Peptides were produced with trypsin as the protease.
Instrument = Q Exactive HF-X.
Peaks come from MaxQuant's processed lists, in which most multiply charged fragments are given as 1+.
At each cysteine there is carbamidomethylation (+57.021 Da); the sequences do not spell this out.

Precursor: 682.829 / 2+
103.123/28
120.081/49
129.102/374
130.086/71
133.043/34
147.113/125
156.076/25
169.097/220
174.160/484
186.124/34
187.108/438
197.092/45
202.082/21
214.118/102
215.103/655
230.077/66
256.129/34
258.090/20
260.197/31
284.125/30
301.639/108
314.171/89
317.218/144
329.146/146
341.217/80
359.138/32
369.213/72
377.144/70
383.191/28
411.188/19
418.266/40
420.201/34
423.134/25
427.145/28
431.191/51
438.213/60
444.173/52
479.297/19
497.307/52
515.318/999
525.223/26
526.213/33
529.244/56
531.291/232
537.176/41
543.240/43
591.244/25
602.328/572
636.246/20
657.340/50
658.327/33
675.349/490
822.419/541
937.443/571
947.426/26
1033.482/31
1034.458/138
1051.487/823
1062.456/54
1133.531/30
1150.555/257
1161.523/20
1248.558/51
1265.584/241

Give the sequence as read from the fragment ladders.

From precursor m/z 682.829 and charge 2+, the neutral mass comes to 1363.643 Da.

The y series is read from the C-terminus and starts from water plus a proton (19.018):
y1 147.113: +128.095 = K
y2 260.197: +113.084 = L/I
y3 317.218: +57.021 = G
y4 418.266: +101.048 = T
y5 515.318: +97.052 = P
y6 675.349: +160.031 = C(+57.02)
y7 822.419: +147.070 = F
y8 937.443: +115.024 = D
y9 1051.487: +114.044 = N
y10 1150.555: +99.068 = V
y11 1265.584: +115.029 = D
Spacing between the final y ion and MH+: 99.07 = V

From a start of one proton (1.007), the b ions read from the N-terminal end:
b2 215.103: +214.096 = a gap consistent with D + V
b3 314.171: +99.068 = V
b5 543.240: +229.069 = a gap consistent with D + N

Spectrum assigned to VDVNDFCPTGLK (calc. 1363.644 Da). Note that the steps do not separate L from I.

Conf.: 0.99
Ions assigned: 120.08 imm F, 129.10 y(1)-H2O, 130.09 y(1)-NH3, 133.04 imm C(cam), 147.11 y(1), 186.12 int VN-CO, 187.11 a(2), 197.09 b(2)-H2O, 202.08 int ND-CO, 214.12 int VN, 215.10 b(2), 230.08 int ND, 256.13 int PTG, 258.09 int CP, 260.20 y(2), 314.17 b(3), 317.22 y(3), 329.15 int DVN, 359.14 int CPT, 369.21 int PTGL, 377.14 int NDF, 411.19 b(4)-NH3, 418.27 y(4), 423.13 int DFC, 444.17 int DVND, 497.31 y(5)-H2O, 515.32 y(5), 526.21 b(5)-NH3, 537.18 int NDFC, 543.24 b(5), 657.34 y(6)-H2O, 658.33 y(6)-NH3, 675.35 y(6), 822.42 y(7), 937.44 y(8), 1033.48 y(9)-H2O, 1034.46 y(9)-NH3, 1051.49 y(9), 1133.53 y(10)-NH3, 1150.56 y(10), 1248.56 y(11)-NH3, 1265.58 y(11)